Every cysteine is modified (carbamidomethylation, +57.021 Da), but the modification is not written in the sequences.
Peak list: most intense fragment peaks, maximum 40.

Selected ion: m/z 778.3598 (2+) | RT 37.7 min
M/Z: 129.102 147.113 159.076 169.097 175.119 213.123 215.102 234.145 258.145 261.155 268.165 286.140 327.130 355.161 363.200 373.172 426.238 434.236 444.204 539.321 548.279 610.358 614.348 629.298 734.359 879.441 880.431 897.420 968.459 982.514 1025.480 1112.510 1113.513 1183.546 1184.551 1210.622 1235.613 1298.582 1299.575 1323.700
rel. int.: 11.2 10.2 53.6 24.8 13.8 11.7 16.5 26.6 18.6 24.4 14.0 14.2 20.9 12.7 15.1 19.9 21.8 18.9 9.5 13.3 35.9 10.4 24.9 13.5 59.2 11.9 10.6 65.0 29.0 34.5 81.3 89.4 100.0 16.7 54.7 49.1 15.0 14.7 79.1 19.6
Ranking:
1. SAVDASGAYWNASTR (99%)
PTMs: none
Cleavages seen: 12 of 14
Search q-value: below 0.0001
Species: Sordaria macrospora
Measured neutral mass: 1554.705 Da
Fragment matches:
mz,ion
159.076,b2
175.119,y1
215.102,int. VD
258.145,b3
286.140,int. AVD
355.161,b4-18
363.200,y3
373.172,b4
434.236,y4
444.204,b5
548.279,y5
734.359,y6
897.420,y7
968.459,y8
1025.480,y9
1112.510,y10
1113.513,y10 isotope
1183.546,y11
1298.582,y12

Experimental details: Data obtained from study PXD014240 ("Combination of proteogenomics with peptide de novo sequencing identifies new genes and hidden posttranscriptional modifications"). The sample was sourced from Sordaria macrospora. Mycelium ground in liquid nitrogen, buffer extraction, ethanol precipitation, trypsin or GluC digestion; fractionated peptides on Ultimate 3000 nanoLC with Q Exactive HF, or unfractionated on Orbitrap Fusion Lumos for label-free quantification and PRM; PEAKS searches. Experimental condition: strain: R19027 (wild type); genotype: wild type; genome: PRJNA391581; material: mycelium; time: 7 days; medium: BMM liquid medium; method: trypsin digestion, pH 8. Peptides were generated by digestion with trypsin.